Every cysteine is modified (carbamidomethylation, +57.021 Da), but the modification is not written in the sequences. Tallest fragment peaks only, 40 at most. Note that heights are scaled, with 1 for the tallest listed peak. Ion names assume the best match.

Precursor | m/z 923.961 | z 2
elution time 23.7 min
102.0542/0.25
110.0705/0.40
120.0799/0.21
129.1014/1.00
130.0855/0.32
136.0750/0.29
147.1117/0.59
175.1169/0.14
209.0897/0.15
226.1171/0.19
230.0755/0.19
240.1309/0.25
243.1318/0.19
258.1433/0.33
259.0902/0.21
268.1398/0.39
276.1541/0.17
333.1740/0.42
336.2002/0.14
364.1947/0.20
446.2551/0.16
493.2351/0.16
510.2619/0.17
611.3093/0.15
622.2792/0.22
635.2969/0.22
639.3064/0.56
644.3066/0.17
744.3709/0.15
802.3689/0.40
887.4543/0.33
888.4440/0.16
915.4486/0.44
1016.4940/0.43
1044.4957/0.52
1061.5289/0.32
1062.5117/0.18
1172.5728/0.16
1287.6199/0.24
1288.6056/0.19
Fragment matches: 102.0542 imm(E), 129.1014 y1-H2O, 130.0855 y1-NH3, 136.0750 imm(Y), 147.1117 y1, 230.0755 int. DN, 243.1318 int. IE, 258.1433 y2-H2O, 259.0902 int. EE, 268.1398 b2, 276.1541 y2, 333.1740 y3, 364.1947 b3-NH3, 446.2551 y4, 493.2351 b4-NH3, 510.2619 b4, 611.3093 a5, 622.2792 b5-NH3, 635.2969 b10-H2O²⁺, 639.3064 b5, 644.3066 b10²⁺, 802.3689 b6, 887.4543 a7, 915.4486 b7, 1016.4940 a8, 1044.4957 b8, 1172.5728 b9, 1287.6199 b10
Best hit: (pyro)-QRIEEYLEKDNLGEK
Match confidence: 99%
Other candidates: none
PTMs: cyclisation to pyroglutamate on the N-terminus; Intensity explained: 78%; Bonds covered: 12 of 14; From protein: Uncharacterized protein (CSKR_200262, Q8MXC3); Observed mass: 1845.907 Da; Order not shown by the fragments: Q1-R2, I3-E4

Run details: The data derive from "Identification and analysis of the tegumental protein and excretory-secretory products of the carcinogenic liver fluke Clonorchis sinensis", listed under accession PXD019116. The study covers Rattus norvegicus and Clonorchis sinensis. Conditions of this sample: time: adult stage. enzyme=trypsin. Instrument | LTQ Orbitrap Elite.